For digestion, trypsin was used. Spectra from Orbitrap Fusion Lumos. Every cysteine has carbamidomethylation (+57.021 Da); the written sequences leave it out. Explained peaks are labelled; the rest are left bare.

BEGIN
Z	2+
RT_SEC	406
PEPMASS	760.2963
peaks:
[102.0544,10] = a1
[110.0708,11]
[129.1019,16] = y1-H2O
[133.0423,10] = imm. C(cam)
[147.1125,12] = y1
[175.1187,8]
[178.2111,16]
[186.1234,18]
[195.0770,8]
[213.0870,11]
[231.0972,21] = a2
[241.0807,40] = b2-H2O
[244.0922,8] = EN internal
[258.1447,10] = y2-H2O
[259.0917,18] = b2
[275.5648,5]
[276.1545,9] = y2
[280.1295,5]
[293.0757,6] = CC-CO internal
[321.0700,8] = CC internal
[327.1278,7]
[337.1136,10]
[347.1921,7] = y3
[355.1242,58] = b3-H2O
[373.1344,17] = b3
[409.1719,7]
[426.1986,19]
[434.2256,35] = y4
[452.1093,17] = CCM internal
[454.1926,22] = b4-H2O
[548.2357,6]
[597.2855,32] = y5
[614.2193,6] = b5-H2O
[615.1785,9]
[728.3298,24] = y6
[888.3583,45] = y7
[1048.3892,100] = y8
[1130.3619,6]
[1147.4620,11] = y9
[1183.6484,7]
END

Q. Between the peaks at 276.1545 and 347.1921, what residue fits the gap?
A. The interval measures 71.0376 and matches alanine (A), residue mass 71.0371.

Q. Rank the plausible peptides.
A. EENVCCMYSAEK (secure)

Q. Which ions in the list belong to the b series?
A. b2 and b3.

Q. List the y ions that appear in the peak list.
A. y1, y2, y3, y4, y5, y6, y7, y8 and y9.

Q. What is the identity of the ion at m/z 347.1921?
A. The peak at m/z 347.1921 is y3: the last 3 residues (AEK), charge 1+.